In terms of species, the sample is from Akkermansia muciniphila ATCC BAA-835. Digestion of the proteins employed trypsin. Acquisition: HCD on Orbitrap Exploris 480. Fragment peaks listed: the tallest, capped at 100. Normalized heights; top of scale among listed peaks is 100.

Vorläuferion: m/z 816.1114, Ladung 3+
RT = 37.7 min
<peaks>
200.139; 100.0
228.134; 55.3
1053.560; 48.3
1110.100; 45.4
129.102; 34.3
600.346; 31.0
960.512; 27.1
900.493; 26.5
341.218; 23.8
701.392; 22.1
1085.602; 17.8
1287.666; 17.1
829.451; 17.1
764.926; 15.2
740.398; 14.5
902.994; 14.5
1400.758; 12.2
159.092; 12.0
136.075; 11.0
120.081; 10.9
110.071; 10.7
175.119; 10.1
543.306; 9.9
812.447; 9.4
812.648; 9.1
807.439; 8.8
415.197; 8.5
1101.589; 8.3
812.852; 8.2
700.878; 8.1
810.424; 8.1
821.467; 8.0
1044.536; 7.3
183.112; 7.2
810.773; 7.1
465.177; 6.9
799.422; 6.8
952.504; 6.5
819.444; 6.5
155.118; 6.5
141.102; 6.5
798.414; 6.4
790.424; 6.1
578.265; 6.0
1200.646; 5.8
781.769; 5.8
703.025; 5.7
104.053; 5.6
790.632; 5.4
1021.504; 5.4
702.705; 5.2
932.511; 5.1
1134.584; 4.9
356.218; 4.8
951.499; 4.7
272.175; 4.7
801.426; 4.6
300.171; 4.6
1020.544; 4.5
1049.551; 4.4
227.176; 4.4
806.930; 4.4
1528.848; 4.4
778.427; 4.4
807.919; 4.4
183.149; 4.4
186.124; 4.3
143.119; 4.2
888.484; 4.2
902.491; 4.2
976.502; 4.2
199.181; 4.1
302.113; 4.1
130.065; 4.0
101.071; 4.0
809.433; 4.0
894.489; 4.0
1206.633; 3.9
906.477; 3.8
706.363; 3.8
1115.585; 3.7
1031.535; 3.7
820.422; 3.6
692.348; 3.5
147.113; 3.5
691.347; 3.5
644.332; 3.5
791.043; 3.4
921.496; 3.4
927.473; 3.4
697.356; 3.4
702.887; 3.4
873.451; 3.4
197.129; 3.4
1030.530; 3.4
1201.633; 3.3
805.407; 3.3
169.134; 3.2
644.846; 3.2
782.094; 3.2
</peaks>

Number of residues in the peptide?
Its length is 21 residues.

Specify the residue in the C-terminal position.
R (arginine).

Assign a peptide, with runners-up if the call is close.
#1 NILWDYLKLSDGKAQTPQSIR - very strong

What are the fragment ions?
101.07 imm(Q) | 136.08 imm(Y) | 159.09 imm(W) | 175.12 y1 | 186.12 int. GK | 199.18 int. IL-CO | 200.14 a2 | 227.18 int. IL | 228.13 b2 | 272.18 int. LW-CO | 300.17 int. LW | 302.11 int. WD | 341.22 b3 | 415.20 int. LWD | 465.18 int. WDY | 543.31 y10²⁺ | 578.27 int. LWDY | 600.35 y5 | 644.33 y12²⁺ | 700.88 y13²⁺ | 701.39 y6 | 702.71 y18³⁺ | 740.40 y19³⁺ | 764.93 y14²⁺ | 809.43 b14²⁺ | 810.42 p-NH3³⁺ | 821.47 y15²⁺ | 829.45 y7 | 894.49 y16-NH3²⁺ | 900.49 y8 | 902.99 y16²⁺ | 951.50 y17-H2O²⁺ | 960.51 y17²⁺ | 1044.54 y18-H2O²⁺ | 1053.56 y18²⁺ | 1085.60 y10 | 1101.59 y19-NH3²⁺ | 1110.10 y19²⁺ | 1200.65 y11 | 1287.67 y12 | 1400.76 y13 | 1528.85 y14